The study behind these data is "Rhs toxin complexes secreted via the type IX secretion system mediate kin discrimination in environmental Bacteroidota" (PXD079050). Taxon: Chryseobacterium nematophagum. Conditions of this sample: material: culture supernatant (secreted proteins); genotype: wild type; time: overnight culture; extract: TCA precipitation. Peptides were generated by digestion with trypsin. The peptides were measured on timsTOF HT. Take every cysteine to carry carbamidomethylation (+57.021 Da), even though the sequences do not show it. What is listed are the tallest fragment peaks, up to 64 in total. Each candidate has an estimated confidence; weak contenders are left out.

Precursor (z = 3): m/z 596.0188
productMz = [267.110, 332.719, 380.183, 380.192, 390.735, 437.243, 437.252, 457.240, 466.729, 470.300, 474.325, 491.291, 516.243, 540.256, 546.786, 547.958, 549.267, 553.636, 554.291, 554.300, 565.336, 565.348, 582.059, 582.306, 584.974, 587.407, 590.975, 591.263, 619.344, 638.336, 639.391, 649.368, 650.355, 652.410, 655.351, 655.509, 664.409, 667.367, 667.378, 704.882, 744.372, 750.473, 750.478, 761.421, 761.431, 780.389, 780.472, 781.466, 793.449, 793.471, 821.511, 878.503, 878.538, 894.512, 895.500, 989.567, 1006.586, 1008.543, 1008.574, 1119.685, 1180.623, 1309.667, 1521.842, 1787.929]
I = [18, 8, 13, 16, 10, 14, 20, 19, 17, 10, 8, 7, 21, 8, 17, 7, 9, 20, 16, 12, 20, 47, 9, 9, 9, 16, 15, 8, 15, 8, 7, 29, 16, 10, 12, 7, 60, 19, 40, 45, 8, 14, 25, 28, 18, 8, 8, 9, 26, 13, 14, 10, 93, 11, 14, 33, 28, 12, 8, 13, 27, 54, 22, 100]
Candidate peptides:
* INTQPLIQGAYLITIK (very strong, 99%)
Modifications: none
Molecular formula: C83H140N20O23
Mass error: -3.0 ppm
Bonds covered: 9 of 15
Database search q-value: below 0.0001
Observed mass: 1785.035 Da
Fragment ions:
878.538  y8
667.378  b6
989.567  y9-NH3
649.368  b6-H2O
1006.586  y9
750.478  y6
457.240  b4
554.291  b5
650.355  b6-NH3
587.407  y5
821.511  y7
1119.685  y10
474.325  y4
780.472  b7
Probably co-isolated: EHLVEATNTEVKVYR, 3+, precursor 596.65. Ions: b2 267.110, b3 380.192, y3 437.252, y4 565.348, y5 664.409, b7 780.389, y8 1008.543, y10 1180.623, y11 1309.667